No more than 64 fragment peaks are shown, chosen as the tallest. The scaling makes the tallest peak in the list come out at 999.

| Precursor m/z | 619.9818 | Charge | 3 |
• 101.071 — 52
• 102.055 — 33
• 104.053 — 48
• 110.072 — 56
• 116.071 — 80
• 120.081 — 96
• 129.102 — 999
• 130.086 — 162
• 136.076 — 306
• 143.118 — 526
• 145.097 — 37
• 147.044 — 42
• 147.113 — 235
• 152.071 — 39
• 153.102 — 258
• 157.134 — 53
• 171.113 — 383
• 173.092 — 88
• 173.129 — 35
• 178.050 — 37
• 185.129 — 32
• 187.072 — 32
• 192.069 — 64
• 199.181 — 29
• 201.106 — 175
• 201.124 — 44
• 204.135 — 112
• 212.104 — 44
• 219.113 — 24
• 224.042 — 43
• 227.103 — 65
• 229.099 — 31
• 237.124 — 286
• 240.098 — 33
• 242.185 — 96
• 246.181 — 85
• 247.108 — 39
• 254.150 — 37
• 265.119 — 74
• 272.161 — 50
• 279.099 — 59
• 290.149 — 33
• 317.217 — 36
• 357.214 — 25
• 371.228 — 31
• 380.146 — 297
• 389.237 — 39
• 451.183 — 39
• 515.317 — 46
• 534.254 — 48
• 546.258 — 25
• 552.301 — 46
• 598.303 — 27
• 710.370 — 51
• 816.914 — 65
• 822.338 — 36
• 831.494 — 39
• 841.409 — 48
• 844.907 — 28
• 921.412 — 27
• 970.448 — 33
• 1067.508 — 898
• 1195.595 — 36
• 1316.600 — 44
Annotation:
102.055: imm. E
104.053: imm. M
129.102: y1-H2O
130.086: y1-NH3
136.076: imm. Y
143.118: a2
145.097: int(AT-CO)
147.113: y1
153.102: b2-H2O
171.113: b2
173.092: int(AT)
227.103: int(PE)
237.124: int(TY-CO)
242.185: int(LK)
246.181: y2
247.108: int(TY-H2O)
254.150: b3-H2O
265.119: int(TY)
272.161: b3
279.099: int(YD)
357.214: int(DLK)
371.228: y3-H2O
380.146: int(TYD)
389.237: y3
451.183: int(ATYD)
534.254: y9++
552.301: y4
598.303: y10++
710.370: y6
841.409: y7
970.448: y8
1067.508: y9
1195.595: y10
Suggested sequence: VATYDLKPEMSAYE[Methyl]VK (prob. 90%)
Modifications: methylation on E14; Intensity explained: 78%; Bonds covered: 11 of 15; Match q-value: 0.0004; From protein: 2,3-bisphosphoglycerate-independent phosphoglycerate mutase (gpmI, P39773); Protein positions: 365-380; Species: Bacillus subtilis; Order taken from the database: V1-A2, Y4-L6, S11-A12

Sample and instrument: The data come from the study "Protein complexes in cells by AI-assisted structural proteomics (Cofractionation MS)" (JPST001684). The sample under study is from Bacillus subtilis subsp. subtilis str. 168. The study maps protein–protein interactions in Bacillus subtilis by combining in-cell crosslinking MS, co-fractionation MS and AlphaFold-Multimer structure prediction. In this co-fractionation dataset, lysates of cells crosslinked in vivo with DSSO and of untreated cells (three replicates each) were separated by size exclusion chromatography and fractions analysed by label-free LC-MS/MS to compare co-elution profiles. Sample conditions: strain: 168. The digestion used trypsin. Spectra were acquired on Q Exactive.